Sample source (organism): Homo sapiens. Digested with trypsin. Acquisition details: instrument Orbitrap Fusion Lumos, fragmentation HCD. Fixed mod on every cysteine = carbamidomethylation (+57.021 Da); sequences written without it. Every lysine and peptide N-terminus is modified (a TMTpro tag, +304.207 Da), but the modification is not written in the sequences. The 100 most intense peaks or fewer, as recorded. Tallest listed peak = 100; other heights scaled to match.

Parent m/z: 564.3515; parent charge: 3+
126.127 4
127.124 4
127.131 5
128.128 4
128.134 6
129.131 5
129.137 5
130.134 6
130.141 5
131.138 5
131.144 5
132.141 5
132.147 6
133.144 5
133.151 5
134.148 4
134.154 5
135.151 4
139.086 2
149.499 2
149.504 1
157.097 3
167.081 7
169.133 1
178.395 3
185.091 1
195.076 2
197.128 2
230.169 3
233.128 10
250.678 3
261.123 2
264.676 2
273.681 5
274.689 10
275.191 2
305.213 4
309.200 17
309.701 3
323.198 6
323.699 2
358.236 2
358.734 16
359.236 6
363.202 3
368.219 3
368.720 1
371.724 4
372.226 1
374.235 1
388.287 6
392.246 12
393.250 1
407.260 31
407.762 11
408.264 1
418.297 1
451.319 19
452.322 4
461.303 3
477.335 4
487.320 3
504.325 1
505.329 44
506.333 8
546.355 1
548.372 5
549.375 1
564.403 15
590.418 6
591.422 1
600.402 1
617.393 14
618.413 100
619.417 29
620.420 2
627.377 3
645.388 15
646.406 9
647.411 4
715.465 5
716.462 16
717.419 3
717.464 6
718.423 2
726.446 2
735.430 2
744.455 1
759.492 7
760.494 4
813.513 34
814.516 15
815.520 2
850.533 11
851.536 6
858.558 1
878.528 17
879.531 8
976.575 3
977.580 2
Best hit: SILPYPVS(-h2o)PK
Probability: 90%
Close rivals: none
Molecular formula: C69[13C]14H133N13[15N]4O19
Calculated mass: 1690.0315 Da
Bond coverage: 9 of 9
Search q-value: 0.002
Source protein: MAX gene-associated protein (MGA, Q8IWI9)
Taxon: Homo sapiens
Precursor neutral mass: 1690.033 Da
Order not shown by the fragments: none
Fragment matches: y1 at 451.319, y2 at 548.372, y2++ at 274.689, y3 at 617.393, y3++ at 309.200, y4 at 716.462, y4++ at 358.734, y5 at 813.513, y5++ at 407.260, y6 at 976.575, b1 at 392.246, b2 at 505.329, b3 at 618.413, b4 at 715.465, b5 at 878.528, b2-H2O at 487.320, b3-H2O at 600.402, a2 at 477.335, a3 at 590.418, a5 at 850.533, int(S(-h2o)P-CO) at 139.086, int(S(-h2o)P) at 167.081, int(PV-CO) at 169.133, int(PV) at 197.128, int(PY-CO) at 233.128, int(PY) at 261.123, int(PVS(-h2o)P) at 363.202, tag ion at 305.213, reporter ion at 126.127, reporter ion at 127.124, reporter ion at 127.131, reporter ion at 128.128, reporter ion at 128.134, reporter ion at 129.131, reporter ion at 129.137, reporter ion at 130.134, reporter ion at 130.141, reporter ion at 131.138, reporter ion at 131.144, reporter ion at 132.141, reporter ion at 132.147, reporter ion at 133.144, reporter ion at 133.151, reporter ion at 134.148, reporter ion at 134.154, reporter ion at 135.151, y2++ isotope at 275.191, y3++ isotope at 309.701, y4++ isotope at 359.236, b1 isotope at 393.250, y5++ isotope at 407.762, y5++ 2nd isotope at 408.264, y1 isotope at 452.322, b2 isotope at 506.333, y2 isotope at 549.375, a3 isotope at 591.422, b3 isotope at 619.417, b3 2nd isotope at 620.420, y4 isotope at 717.464, y5 isotope at 814.516, y5 2nd isotope at 815.520, a5 isotope at 851.536, b5 isotope at 879.531, y6 isotope at 977.580